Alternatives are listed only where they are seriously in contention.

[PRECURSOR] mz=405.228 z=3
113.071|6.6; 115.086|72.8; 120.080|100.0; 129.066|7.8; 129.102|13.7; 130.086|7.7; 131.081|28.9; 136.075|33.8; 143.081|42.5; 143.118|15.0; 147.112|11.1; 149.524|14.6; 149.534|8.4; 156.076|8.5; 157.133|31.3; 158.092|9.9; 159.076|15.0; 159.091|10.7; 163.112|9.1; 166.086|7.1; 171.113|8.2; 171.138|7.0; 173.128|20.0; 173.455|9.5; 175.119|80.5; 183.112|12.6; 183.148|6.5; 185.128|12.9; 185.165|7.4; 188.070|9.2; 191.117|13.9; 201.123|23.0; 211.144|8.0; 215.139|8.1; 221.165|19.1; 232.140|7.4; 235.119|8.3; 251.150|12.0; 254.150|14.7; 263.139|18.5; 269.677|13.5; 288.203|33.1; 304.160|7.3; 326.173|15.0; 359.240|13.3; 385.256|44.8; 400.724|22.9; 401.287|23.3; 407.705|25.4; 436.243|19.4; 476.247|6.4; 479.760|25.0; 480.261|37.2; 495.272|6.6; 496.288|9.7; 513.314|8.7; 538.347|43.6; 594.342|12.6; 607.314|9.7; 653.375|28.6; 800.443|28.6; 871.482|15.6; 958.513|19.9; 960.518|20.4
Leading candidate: AALSAFDHLIR
How sure: 99%
Runners-up: none close
Chemical formula: C55H88N16O15 | Monoisotopic mass: 1212.6615 Da | Matched intensity: 59% | Bonds covered: 9 of 10 | Observed mass: 1212.662 Da
Peaks accounted for: y1 at 175.119, y2 at 288.203, y3 at 401.287, y4 at 538.347, y4²⁺ at 269.677, y5 at 653.375, y6 at 800.443, y6²⁺ at 400.724, y7 at 871.482, y7²⁺ at 436.243, y8 at 958.513, y8²⁺ at 479.760, b2 at 143.081, y1-NH3 at 158.092, a2 at 115.086, internal-SA-CO at 131.081, internal-AL-CO at 157.133, internal-SA at 159.076, internal-LS-CO at 173.128, internal-LS-H2O at 183.112, internal-AL at 185.128, internal-LS at 201.123, internal-HL at 251.150, Imm-F at 120.080

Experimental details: The digestion used trypsin. The fragmentation method was HCD, and the measurements were made on Orbitrap Fusion.